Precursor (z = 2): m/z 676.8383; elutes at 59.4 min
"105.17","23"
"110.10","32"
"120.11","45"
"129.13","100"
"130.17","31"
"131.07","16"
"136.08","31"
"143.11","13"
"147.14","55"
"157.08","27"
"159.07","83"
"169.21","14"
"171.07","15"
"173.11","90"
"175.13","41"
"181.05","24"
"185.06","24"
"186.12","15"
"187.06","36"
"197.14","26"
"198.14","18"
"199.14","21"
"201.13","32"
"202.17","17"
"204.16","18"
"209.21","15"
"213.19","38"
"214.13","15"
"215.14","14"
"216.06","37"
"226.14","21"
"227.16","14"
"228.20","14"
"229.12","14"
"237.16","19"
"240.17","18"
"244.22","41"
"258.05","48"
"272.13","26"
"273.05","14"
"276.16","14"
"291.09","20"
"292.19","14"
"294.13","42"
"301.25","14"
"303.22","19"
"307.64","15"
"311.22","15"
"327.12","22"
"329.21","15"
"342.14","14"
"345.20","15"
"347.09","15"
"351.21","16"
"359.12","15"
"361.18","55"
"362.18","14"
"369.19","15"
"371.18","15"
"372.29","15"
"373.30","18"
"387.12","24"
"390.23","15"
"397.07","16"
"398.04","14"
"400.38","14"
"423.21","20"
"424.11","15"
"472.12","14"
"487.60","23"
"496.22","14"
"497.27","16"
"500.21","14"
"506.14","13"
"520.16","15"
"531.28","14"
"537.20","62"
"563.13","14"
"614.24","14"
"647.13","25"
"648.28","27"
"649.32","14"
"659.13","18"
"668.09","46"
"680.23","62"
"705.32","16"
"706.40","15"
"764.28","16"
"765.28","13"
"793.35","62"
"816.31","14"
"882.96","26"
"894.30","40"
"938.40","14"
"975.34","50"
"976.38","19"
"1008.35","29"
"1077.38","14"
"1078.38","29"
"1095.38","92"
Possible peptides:
1. TGVSNTLE[+14.0157]NEFK (90%)
Mods: methylation on E8
Molecular formula: C58H93N15O22
Monoisotopic mass: 1351.6620 Da
Matched intensity: 34%
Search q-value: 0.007
Precursor neutral mass: 1351.662 Da
Order taken from the database: T1-G2
Marked peaks: immonium F 120.11, y1-H2O 129.13, y1 147.14, b2 159.07, b3-H2O 240.17, b3 258.05, y2 294.13, b4-H2O 327.12, b4 345.20, y3 423.21, y4-NH3 520.16, y4 537.20, precursor-H2O²⁺ 668.09, y5 680.23, y6 793.35, b8 816.31, y7 894.30, y8 1008.35, y9 1095.38

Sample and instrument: The sample comes from Salmonella phage SPN3US. Conditions of this sample: material: cells; medium: M9CA medium with glucose. Enzyme: trypsin. The spectra were recorded on Orbitrap Fusion Lumos. MS2 resolution: low (0.5 m/z tolerance).